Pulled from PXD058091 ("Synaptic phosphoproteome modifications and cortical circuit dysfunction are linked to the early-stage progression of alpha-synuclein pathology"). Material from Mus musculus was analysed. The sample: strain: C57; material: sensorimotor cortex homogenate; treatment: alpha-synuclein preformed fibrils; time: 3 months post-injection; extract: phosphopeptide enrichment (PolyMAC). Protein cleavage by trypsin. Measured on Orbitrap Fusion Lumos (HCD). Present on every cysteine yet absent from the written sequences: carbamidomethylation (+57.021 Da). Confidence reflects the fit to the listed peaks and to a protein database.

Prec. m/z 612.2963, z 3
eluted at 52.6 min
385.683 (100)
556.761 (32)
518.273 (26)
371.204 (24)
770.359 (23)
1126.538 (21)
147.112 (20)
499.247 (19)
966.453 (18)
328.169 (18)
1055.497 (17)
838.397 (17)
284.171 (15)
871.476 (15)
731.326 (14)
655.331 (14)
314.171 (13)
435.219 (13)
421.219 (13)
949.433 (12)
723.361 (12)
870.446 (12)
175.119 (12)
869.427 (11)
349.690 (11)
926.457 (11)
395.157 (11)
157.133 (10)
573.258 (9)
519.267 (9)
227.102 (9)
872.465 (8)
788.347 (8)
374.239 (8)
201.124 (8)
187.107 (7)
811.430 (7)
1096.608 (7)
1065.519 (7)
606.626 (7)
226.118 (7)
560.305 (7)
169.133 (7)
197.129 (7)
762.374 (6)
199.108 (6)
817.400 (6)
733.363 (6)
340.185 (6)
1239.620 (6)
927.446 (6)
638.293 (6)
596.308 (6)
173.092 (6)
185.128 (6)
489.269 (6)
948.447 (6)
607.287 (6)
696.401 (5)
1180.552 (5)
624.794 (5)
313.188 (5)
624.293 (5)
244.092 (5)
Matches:
#1 RVDFHDVQDYADNIK, 0.99
Modified residues: none
Monoisotopic mass: 1833.8646 Da
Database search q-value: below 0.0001
Species: Mus musculus
Neutral mass: 1833.867 Da
Order not fixed by the main ion series: R1-D3
Peak labels:
m/z 147.11: y1
m/z 244.09: internal QD
m/z 328.17: b5(2+)
m/z 371.20: b3
m/z 374.24: y3
m/z 385.68: b6(2+)
m/z 435.22: b7(2+)
m/z 489.27: y4
m/z 499.25: b8(2+)
m/z 518.27: b4
m/z 556.76: b9(2+)
m/z 560.31: y5
m/z 606.63: precursor-17(3+)
m/z 638.29: b10(2+)
m/z 655.33: b5
m/z 723.36: y6
m/z 731.33: b12(2+)
m/z 770.36: b6
m/z 788.35: b13(2+)
m/z 838.40: y7
m/z 869.43: b7
m/z 948.45: y8-18
m/z 949.43: y8-17
m/z 966.45: y8
m/z 1065.52: y9
m/z 1180.55: y10
Likely interfering peptide: LAQGPELAEDDADLLHK (3+, m/z 612.31): b2 185.13, y2 284.17, b3 313.19, b6 596.31, y6 696.40, y7 811.43, y8 926.46, y9 1055.50, y10 1126.54, y11 1239.62